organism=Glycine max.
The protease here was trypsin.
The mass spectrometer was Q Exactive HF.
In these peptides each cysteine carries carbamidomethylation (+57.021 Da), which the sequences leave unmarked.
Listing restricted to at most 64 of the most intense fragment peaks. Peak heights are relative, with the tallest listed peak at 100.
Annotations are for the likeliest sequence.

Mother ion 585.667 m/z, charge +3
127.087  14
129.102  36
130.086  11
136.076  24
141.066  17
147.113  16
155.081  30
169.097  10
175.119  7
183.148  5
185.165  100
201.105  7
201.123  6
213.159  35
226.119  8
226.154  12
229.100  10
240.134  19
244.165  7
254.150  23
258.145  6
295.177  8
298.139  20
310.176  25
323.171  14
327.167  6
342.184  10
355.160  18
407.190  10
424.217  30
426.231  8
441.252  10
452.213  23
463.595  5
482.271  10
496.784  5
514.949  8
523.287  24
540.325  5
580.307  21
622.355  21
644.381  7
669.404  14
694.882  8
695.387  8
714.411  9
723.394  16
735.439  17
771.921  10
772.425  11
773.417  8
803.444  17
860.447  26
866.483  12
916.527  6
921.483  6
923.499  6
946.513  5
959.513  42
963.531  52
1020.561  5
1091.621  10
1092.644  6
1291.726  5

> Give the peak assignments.
127.09 [internal PG-CO], 129.10 [y1-H2O], 130.09 [y1-NH3], 136.08 [imm Y], 147.11 [y1], 155.08 [internal PG], 169.10 [internal PA], 185.17 [a2], 201.11 [internal PM-CO], 213.16 [b2], 226.12 [internal GPA], 226.15 [internal KP], 229.10 [internal PM], 240.13 [internal EK-H2O], 258.15 [internal EK], 298.14 [internal PAE], 310.18 [y2], 323.17 [internal PGPA], 342.18 [internal PMI], 355.16 [internal GPAE], 407.19 [y3-NH3], 424.22 [y3], 426.23 [internal PAEK], 441.25 [internal PMIV], 452.21 [internal PGPAE], 482.27 [y8(2+)], 514.95 [y14(3+)], 523.29 [y4], 540.33 [internal PMIVV], 580.31 [internal PGPAEK], 622.36 [y5], 694.88 [y12(2+)], 695.39 [y12(2+) 13C], 714.41 [b14-H2O(2+)], 723.39 [y13(2+)], 735.44 [y6], 771.92 [y14(2+)], 772.43 [y14(2+) 13C], 866.48 [y7], 946.51 [y8-NH3], 963.53 [y8], 1020.56 [b10], 1091.62 [y9]

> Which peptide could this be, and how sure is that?
  VIPGPAEKPMIVVNYK (confidence 0.99)